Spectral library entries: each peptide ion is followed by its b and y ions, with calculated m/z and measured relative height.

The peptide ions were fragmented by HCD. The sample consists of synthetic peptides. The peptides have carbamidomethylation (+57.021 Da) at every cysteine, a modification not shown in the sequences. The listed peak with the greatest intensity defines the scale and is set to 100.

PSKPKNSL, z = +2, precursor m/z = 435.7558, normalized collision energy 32
132.10,6 y1
185.09,18 b2
219.13,15 y2
313.19,7 b3
326.69,6 b6^2+
370.21,10 b7^2+
387.23,5 y7^2+
461.27,10 y4
558.32,100 y5
652.38,5 b6
686.42,23 y6
773.45,46 y7

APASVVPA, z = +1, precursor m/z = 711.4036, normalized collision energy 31
169.10,25 b2
187.11,34 y2
240.13,31 b3
286.18,18 y3
327.17,22 b4
426.23,100 b5
525.30,78 b6

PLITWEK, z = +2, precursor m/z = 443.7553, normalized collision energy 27
147.11,12 y1
211.14,50 b2
276.16,10 y2
324.23,7 b3
425.28,4 b4
462.23,15 y3
563.28,35 y4
611.36,2 b5
676.37,100 y5
740.40,2 b6
789.45,58 y6

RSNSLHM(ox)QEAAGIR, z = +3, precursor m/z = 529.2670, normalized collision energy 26
348.18,100 b6^2+
421.70,100 b7^2+
446.22,67 y8^2+
485.73,33 b8^2+
487.30,67 y5
514.75,67 y9^2+
550.25,67 b9^2+
558.30,100 b5
616.34,67 y6
695.36,67 b6
744.40,67 y7

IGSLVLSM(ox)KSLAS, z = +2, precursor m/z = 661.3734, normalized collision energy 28
106.05,9 y1
171.11,20 b2
177.09,44 y2
258.14,62 b3
290.17,5 y3
371.23,43 b4
377.20,2 y4
426.73,3 y8^2+
470.30,81 b5
473.28,3 b9^2+
476.26,15 y9^2+
505.30,18 y5
516.79,33 b10^2+
532.80,2 y10^2+
573.33,8 b11^2+
576.32,2 y11^2+
583.38,22 b6
608.85,12 b12^2+
670.41,3 b7
739.37,78 y7
817.45,4 b8
852.45,100 y8
945.54,5 b9
951.52,44 y9
1032.58,23 b10
1064.60,6 y10
1145.66,17 b11
1151.63,4 y11
1208.66,10 y12
1216.70,2 b12

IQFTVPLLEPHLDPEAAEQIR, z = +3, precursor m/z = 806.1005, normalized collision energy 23
242.15,33 b2
389.22,7 b3
490.27,5 b4
589.33,11 b5
688.35,6 y12^2+
752.87,2 y13^2+
809.42,2 y14^2+
913.47,6 y8
914.48,100 y16^2+
964.02,9 y17^2+
1014.54,16 y18^2+
1088.08,53 y19^2+
1375.70,3 y12

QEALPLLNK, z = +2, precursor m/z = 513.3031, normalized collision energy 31
147.11,7 y1
258.11,8 b2
261.16,25 y2
292.69,10 y5^2+
329.15,7 b3
349.23,2 y6^2+
374.24,17 y3
442.23,2 b4
487.32,6 y4
584.38,100 y5
697.46,8 y6
768.50,18 y7
879.49,1 b8
897.54,3 y8

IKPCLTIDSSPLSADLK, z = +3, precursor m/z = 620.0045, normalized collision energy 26
147.11,4 y1
242.19,18 b2
260.20,20 y2
357.20,2 b6^2+
372.22,72 y7^2+
415.73,10 y8^2+
446.26,5 y4
471.26,8 b8^2+
514.78,5 b9^2+
533.29,21 y5
646.38,15 y6
713.40,10 b6
743.43,100 y7
799.91,4 b15^2+
808.91,17 y15^2+
826.49,7 b7
830.46,11 y8
917.49,13 y9
941.51,11 b8
1028.54,6 b9
1032.52,17 y10
1115.58,14 b10

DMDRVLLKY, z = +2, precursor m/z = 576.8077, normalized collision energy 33
182.08,9 y1
247.07,2 b2
309.14,1 b5^2+
310.18,23 y2
396.26,2 y6^2+
423.26,3 y3
518.20,7 b4
519.29,4 y8^2+
617.27,15 b5
730.36,54 b6
791.51,1 y6
843.44,100 b7
906.54,3 y7
971.53,14 b8